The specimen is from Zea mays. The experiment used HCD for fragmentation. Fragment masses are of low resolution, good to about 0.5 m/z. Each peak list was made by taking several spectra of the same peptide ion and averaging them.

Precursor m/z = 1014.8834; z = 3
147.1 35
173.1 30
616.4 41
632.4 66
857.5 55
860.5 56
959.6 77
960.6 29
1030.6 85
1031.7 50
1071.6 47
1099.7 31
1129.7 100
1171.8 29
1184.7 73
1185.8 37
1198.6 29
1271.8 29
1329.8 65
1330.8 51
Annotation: 147.1 (y1 +K), 616.4 (y6), 860.5 (y8 +ED), 959.6 (y9 +V), 1030.6 (y10 +A), 1129.7 (y11 +V), 1329.8 (y13 +TV), 1071.6 (b9), 1184.7 (b10 +I), 1271.8 (b11 +S), 857.5 (b16++), 960.6 (y9 isotope), 1031.7 (y10 isotope), 1185.8 (b10 isotope), 1330.8 (y13 isotope)
Best match: VLDDVRPYLISDGGNVTVVAVEDGVISLK
ID confidence: fairly high, 90%
Molecular formula: C135H224N34O45
Calculated monoisotopic mass: 3041.6285 Da
Explained intensity: 82%